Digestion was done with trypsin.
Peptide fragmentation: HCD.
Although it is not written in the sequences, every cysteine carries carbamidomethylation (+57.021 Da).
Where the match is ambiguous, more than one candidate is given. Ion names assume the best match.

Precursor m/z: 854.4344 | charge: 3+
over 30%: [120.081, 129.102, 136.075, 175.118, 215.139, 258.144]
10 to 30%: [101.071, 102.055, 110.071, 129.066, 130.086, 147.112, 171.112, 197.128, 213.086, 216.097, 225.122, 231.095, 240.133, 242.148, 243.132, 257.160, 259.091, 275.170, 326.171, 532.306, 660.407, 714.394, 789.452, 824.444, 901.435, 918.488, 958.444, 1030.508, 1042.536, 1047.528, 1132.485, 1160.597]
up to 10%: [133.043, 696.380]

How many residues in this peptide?
22 residues long.

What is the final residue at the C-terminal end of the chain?
Lysine, written K.

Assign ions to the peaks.
147.112: y1 +K; 275.170: y2 +Q; 532.306: y5 +SGL; 660.407: y6 +K; 918.488: y8 +EE; 1047.528: y9 +E; 243.132: b2 +EL; 714.394: b6; 1042.536: b9 +QAE; 129.102: y1-H2O; 130.086: y1-NH3; 257.160: y2-H2O; 258.144: y2-NH3; 1030.508: y9-NH3; 225.122: b2-H2O; 326.171: b3-H2O; 824.444: b7-H2O; 102.055: a1; 215.139: a2; 171.112: int GL; 213.086: int TE-H2O; 231.095: int TE; 242.148: int LQ; 259.091: int EE; 101.071: imm(Q)

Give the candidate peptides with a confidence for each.
ELTEKLQAETEELEEEKSGLQK - 0.99